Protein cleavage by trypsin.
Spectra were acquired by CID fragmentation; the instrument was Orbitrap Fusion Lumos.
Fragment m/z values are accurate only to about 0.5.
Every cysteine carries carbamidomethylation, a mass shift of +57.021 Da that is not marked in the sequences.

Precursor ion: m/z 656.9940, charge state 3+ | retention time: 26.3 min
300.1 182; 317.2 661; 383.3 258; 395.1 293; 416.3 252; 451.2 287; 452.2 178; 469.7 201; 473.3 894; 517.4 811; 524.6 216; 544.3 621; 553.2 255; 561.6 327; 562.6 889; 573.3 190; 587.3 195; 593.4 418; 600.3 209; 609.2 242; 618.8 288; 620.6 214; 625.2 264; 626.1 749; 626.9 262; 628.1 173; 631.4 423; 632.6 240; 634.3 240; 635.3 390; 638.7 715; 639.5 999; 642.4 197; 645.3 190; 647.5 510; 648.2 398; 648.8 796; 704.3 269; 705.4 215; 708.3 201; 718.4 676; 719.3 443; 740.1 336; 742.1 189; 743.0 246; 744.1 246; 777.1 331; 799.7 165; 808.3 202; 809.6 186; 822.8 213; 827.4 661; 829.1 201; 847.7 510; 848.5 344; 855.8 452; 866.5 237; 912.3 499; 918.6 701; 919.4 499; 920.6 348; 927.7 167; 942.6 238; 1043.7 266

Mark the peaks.
  317.2 y3
  416.3 y4
  473.3 y5
  544.3 y6
  631.4 y7
  718.4 y8
  918.6 y10
  808.3 b8
  561.6 b12 2+
  626.1 b13 2+
  855.8 b19 2+
  912.3 b20 2+
  704.3 b15-H2O 2+
  919.4 y10 isotope

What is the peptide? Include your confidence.
HQAADPSTGSVAESSAGVGIK
Posterior probability: 0.99

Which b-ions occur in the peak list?
b8, b12, b13, b19 and b20.

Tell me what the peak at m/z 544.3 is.
For m/z 544.3, the assignment is y6: the last 6 residues (AGVGIK), charge 1+.

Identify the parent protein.
Protein kinase domain-containing protein (L860_06870, A0A9X5LTW1), residues 394 to 414 (other genes whose proteins hold it: 1).